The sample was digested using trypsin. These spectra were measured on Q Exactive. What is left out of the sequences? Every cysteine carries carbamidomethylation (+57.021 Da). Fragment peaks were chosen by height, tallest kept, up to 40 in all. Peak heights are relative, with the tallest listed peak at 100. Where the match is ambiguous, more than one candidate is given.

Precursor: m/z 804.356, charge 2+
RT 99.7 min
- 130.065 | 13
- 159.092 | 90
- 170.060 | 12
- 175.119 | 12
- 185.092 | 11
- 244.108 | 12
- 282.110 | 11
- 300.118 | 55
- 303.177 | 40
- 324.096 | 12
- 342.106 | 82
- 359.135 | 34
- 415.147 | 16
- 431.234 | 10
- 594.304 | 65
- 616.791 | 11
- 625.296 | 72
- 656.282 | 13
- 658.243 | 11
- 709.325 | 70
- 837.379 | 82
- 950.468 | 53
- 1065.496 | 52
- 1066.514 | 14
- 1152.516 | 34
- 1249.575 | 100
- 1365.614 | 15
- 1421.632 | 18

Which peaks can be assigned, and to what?
175.119 → y1
303.177 → y3
431.234 → y4
594.304 → y5
709.325 → y6
837.379 → y7
950.468 → y8
1065.496 → y9
1152.516 → y10
1249.575 → y11
625.296 → y11++
1421.632 → y13
244.108 → b2
359.135 → b3
658.243 → b6
616.791 → y11-NH3++
185.092 → PS internal
282.110 → DPS-H2O internal
300.118 → DPS internal
415.147 → DPSD internal
159.092 → W immonium

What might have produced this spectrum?
1. WGDPSDLQDYQGAR | 0.99

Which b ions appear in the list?
b2, b3 and b6.

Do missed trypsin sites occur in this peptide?
There are none.